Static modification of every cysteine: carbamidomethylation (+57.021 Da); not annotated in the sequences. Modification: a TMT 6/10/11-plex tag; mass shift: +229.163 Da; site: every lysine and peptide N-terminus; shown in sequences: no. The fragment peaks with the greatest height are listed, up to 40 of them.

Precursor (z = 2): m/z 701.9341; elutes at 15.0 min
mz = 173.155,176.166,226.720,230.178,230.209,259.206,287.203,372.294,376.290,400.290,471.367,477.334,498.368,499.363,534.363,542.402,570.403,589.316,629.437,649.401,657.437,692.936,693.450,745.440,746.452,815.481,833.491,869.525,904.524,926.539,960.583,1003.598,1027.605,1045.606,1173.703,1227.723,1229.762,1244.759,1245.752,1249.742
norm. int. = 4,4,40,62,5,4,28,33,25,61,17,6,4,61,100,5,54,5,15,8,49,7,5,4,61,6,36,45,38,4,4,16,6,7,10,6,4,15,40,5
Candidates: {"GLVASPDGTK": "99%"}
Modified residues: only the fixed ones
Molecular formula: C56[13C]8H109N13[15N]2O19
Calculated mass: 1401.8233 Da
Precursor mass error: +21.6 ppm
Explained intensity: 81%
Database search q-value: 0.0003
Annotation:
230.178	cleaved tag
259.206	a(1)
287.203	b(1)
372.294	a(2)
376.290	y(1)
400.290	b(2)
471.367	a(3)
499.363	b(3)
534.363	y(3)
542.402	a(4)
570.403	b(4)
629.437	a(5)
649.401	y(4)
657.437	b(5)
692.936	parent-H2O^2
746.452	y(5)
815.481	y(6)-H2O
833.491	y(6)
869.525	b(7)
904.524	y(7)
926.539	b(8)
1003.598	y(8)
1027.605	b(9)

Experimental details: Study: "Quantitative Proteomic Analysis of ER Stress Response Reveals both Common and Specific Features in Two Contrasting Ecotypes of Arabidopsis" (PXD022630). organism=Arabidopsis thaliana. enzyme=trypsin. Setup: Q Exactive, HCD.